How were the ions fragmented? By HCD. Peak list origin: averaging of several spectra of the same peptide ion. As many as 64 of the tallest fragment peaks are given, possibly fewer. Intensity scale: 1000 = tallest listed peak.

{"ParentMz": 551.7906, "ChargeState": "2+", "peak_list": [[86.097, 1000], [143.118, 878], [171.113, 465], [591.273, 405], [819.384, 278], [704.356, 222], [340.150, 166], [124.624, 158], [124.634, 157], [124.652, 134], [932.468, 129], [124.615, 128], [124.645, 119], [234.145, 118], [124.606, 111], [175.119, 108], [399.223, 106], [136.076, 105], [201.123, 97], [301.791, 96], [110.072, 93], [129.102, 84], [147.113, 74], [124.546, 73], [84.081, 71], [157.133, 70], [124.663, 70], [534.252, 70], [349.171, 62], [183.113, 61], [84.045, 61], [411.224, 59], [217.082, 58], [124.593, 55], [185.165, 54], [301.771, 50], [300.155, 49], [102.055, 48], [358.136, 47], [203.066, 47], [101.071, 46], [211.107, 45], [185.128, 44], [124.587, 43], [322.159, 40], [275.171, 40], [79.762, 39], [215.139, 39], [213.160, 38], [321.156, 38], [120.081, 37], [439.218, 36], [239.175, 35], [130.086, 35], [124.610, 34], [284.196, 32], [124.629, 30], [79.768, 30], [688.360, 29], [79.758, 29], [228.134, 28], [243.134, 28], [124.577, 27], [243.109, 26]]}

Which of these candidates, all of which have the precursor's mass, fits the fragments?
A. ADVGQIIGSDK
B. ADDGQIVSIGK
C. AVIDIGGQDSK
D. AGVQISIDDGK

The peptide is AVIDIGGQDSK (C).

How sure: 99%
Fragment assignments: 84.045 immonium Q-NH3 | 84.081 immonium K-NH3 | 86.097 immonium L/I | 101.071 immonium Q | 129.102 y1-H2O | 130.086 y1-NH3 | 143.118 a2 | 147.113 y1 | 171.113 b2 | 185.165 internal-VI-CO | 203.066 internal-DS | 213.160 internal-VI | 228.134 internal-IGG | 234.145 y2 | 243.109 internal-GGQ | 284.196 b3 | 349.171 y3 | 358.136 internal-GGQD | 399.223 b4 | 534.252 y5 | 591.273 y6 | 704.356 y7 | 819.384 y8 | 932.468 y9